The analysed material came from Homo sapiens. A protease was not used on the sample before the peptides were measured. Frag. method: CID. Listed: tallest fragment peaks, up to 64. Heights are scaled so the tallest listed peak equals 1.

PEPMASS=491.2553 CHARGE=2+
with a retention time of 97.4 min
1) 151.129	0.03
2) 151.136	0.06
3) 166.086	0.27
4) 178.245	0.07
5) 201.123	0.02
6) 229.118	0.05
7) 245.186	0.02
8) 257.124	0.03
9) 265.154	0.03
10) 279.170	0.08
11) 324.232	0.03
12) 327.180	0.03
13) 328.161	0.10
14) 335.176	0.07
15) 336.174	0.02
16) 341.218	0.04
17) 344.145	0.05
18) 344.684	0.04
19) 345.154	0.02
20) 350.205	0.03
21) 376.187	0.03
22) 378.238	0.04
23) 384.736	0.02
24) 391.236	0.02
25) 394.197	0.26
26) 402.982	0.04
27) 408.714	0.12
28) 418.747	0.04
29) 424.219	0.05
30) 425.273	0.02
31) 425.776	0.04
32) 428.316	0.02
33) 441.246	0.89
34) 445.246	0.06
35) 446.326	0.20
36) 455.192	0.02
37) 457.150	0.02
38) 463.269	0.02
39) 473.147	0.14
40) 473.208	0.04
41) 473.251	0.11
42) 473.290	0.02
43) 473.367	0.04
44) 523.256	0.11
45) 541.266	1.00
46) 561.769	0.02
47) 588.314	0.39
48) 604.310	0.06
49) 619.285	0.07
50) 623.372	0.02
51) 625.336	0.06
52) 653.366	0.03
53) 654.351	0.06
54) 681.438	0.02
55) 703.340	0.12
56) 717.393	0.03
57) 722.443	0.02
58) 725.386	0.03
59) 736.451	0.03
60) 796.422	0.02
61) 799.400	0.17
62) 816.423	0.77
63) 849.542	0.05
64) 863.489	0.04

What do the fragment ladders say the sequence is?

A neutral mass of 980.496 Da follows from the precursor at m/z 491.2553 with charge 2+.

y ions in order from the C-terminus, measured from water plus a proton (19.018):
y1 166.086: +147.068 = F
y2 279.170: +113.084 = L/I
y3 394.197: +115.027 = D
y4 541.266: +147.069 = F
y5 654.351: +113.085 = L/I
y6 725.386: +71.035 = A
y7 796.422: +71.036 = A
Taking the last y ion from MH+ leaves 185.08 = maybe A + N, or G + Q; order not shown

Reading from the N-terminal end, the b series starts at a proton (1.007):
b ion 257.124: +256.117 = tentatively Q + Q
b ion 328.161: +71.037 = A
b ion 441.246: +113.085 = L/I
b ion 588.314: +147.068 = F
b ion 703.340: +115.026 = D
b ion 816.423: +113.083 = L/I
MH+ - H2O - last b ion: 147.07 = F

Reading, N- to C-terminus: (185.08 Da)AALFDLF (unresolved stretches are given as masses). L = Leu or Ile.

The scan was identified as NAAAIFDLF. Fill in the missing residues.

- NA: calculated 185.080, observed 185.08
Whole peptide: calculated 980.497 Da, measured 980.496.

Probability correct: 0.99
Fragment annotation: y1 +F (166.09), y2 +L (279.17), y3 +D (394.20), y4 +F (541.27), y5 +I (654.35), y6 +A (725.39), y7 +A (796.42), b3 +NAA (257.12), b4 +A (328.16), b5 +I (441.25), b6 +F (588.31), b7 +D (703.34), b8 +L (816.42), y3-H2O (376.19), y4-H2O (523.26), b5-NH3 (424.22), b8-NH3 (799.40), internal-DL-CO (201.12), internal-DL (229.12)